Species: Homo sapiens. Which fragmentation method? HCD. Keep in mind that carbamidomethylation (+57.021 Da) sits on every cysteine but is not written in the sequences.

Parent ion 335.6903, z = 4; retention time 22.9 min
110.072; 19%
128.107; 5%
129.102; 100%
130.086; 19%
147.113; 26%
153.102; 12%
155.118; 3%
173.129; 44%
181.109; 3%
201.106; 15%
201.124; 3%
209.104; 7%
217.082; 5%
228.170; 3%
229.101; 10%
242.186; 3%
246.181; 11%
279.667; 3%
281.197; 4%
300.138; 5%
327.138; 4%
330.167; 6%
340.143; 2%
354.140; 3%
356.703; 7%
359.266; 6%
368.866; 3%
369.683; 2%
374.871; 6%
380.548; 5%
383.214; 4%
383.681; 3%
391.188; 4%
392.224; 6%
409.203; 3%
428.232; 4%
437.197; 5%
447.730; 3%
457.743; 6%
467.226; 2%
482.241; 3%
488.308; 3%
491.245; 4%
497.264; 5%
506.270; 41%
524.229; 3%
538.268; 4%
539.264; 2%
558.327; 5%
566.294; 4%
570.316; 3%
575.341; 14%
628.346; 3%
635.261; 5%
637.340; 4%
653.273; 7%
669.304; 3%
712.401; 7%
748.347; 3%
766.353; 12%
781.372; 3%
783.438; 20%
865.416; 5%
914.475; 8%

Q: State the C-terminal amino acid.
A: K (lysine).

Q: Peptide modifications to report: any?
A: None.

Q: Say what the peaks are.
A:
  147.113 y1 +K
  246.181 y2 +V
  359.266 y3 +L
  488.308 y4 +E
  575.341 y5 +S
  712.401 y6 +H
  356.703 y6^2
  783.438 y7 +A
  392.224 y7^2
  914.475 y8 +M
  457.743 y8^2
  506.270 y9^2 +P
  570.316 y10^2 +K
  380.548 y10^3
  201.124 b2 +SI
  628.346 b6
  491.245 b9^2 +HSE
  129.102 y1-18
  130.086 y1-17
  228.170 y2-18
  497.264 y9-18^2
  482.241 b9-18^2
  173.129 a2
  181.109 int AH-28
  201.106 int PM-28
  209.104 int AH
  217.082 int SE
  229.101 int PM
  242.186 int IK
  300.138 int PMA
  330.167 int SEL
  340.143 int MAH
  354.140 int HSE
  428.232 int KPMA
  437.197 int PMAH
  467.226 int HSEL
  524.229 int PMAHS
  653.273 int PMAHSE
  110.072 imm(H)

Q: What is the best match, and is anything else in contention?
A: {"SIKPMAHSELVK": 0.99}

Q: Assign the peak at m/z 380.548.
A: It is y10^3 at m/z 380.548: the last 10 residues (KPMAHSELVK), charge 3+.

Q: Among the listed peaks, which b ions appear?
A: b2, b6 and b9.